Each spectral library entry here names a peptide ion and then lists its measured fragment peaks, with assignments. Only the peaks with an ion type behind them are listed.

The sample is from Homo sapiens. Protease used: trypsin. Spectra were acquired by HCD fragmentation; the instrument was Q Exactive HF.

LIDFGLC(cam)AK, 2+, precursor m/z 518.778
120.0806 24 Imm-F
129.1021 25 y1-H2O+
130.0858 14 y1-NH3+
133.0429 32 Imm-C(cam)
147.1124 31 y1+
199.1800 999 a2+
200.1389 11 y2-H2O+
201.1230 13 y2-NH3+
218.1493 42 y2+
227.1747 170 b2+
229.1179 26 int(ID)
232.0737 24 int(C(cam)A)
235.1068 39 int(DF-CO)
263.1019 22 int(DF)
318.1786 11 int(FGL)
320.1230 119 int(DFG)
331.1425 32 int(GLC(cam))
342.2015 75 b3+
345.1557 10 int(LC(cam)A)
360.1699 19 y3-H2O+
378.1795 218 y3+
433.2054 63 int(IDFG)
478.2118 11 int(FGLC(cam))
491.2640 39 y4+
548.2846 164 y5+
695.3526 210 y6+
792.3754 18 y7-H2O+
810.3790 540 y7+
923.4606 65 y8+
Probability: 99%